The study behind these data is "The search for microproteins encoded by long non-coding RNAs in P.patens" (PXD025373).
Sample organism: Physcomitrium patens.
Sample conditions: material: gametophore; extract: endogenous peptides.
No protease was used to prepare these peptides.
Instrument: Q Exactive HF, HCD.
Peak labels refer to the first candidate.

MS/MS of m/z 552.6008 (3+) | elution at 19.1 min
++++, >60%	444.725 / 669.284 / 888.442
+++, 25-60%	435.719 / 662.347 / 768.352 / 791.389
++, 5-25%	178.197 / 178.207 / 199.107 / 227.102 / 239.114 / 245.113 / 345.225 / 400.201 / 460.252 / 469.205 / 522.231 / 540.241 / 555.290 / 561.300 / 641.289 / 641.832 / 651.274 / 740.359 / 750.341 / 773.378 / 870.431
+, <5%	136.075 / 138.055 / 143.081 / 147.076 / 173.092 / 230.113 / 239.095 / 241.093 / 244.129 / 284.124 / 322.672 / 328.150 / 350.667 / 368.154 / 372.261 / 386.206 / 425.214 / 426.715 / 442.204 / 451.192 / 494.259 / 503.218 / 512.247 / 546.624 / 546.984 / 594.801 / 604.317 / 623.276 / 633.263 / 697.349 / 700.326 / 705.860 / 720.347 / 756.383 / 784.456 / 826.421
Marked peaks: 173.09 [int(TA)]; 199.11 [int(PE-CO)]; 227.10 [int(PE)]; 239.11 [b2]; 322.67 [y6-H2O^2]; 328.15 [int(PET)]; 345.23 [y3]; 368.15 [b3]; 435.72 [y8-H2O^2]; 444.73 [y8^2]; 451.19 [b4-H2O]; 460.25 [y4]; 469.21 [b4]; 494.26 [y9^2]; 512.25 [a5]; 522.23 [b5-H2O]; 540.24 [b5]; 561.30 [y5]; 641.29 [a6]; 651.27 [b6-H2O]; 662.35 [y6]; 669.28 [b6]; 700.33 [int(PETTDR)]; 740.36 [a7]; 750.34 [b7-H2O]; 768.35 [b7]; 773.38 [y7-H2O]; 791.39 [y7]; 870.43 [y8-H2O]; 888.44 [y8]
ID: HTETAEVPETTDRVA
Estimated probability: 99%
Modifications: none; Formula: C68H110N20O28; Precursor error: +0.4 ppm; Share of listed intensity explained: 84%; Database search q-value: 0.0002; Protein: tRNA-binding domain-containing protein (LOC112292069, A0A2K1L6P8); Location: 73-87; Taxon: Physcomitrium patens; Precursor neutral mass: 1654.781 Da; Order taken from the database: H1-T2, R13-A15